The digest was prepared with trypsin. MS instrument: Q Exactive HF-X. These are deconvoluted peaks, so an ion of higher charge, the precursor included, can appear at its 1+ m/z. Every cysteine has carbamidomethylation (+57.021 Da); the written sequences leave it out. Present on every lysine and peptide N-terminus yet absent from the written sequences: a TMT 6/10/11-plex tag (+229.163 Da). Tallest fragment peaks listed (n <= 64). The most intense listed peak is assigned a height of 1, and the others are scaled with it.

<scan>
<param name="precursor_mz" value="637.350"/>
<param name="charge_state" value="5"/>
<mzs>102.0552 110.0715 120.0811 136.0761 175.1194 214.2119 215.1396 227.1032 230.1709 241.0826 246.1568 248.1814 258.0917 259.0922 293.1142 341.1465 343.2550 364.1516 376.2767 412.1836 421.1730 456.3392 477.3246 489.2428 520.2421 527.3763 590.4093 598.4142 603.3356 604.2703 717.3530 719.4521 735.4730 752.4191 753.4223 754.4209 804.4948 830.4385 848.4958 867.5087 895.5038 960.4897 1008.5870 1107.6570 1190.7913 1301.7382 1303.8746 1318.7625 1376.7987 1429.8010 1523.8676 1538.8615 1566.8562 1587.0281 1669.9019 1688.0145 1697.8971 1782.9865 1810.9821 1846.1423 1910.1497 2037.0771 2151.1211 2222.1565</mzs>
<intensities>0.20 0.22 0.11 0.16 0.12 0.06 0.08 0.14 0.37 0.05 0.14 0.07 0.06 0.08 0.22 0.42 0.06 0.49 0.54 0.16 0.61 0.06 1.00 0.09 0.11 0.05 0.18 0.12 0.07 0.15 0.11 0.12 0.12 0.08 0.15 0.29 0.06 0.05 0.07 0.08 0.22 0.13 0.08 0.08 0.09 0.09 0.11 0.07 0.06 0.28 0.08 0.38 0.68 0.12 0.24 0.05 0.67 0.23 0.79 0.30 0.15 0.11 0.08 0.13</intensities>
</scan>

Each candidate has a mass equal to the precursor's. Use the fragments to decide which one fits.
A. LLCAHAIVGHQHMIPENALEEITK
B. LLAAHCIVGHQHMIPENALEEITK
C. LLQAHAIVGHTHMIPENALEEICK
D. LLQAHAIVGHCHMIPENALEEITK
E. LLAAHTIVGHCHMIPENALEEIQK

B
Ion matches (b and y): 18 for A, 21 for B, 3 for C, 14 for D and 6 for E.

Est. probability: 0.99
Ion assignments: 102.0552 -> immonium E; 110.0715 -> immonium H; 215.1396 -> internal-IT; 227.1032 -> internal-PE; 230.1709 -> whole tag; 241.0826 -> internal-EE-H2O; 259.0922 -> internal-EE; 341.1465 -> internal-PEN; 343.2550 -> b1; 376.2767 -> y1; 412.1836 -> internal-PENA; 456.3392 -> b2; 477.3246 -> y2; 527.3763 -> b3; 590.4093 -> y3; 598.4142 -> b4; 719.4521 -> y4; 735.4730 -> b5; 848.4958 -> y5; 867.5087 -> a6; 895.5038 -> b6; 1008.5870 -> b7; 1107.6570 -> b8; 1301.7382 -> b10; 1429.8010 -> b11; 1538.8615 -> a12; 1566.8562 -> b12; 1669.9019 -> a13; 1697.8971 -> b13; 1782.9865 -> a14; 1810.9821 -> b14; 2037.0771 -> b16; 2151.1211 -> b17; 2222.1565 -> b18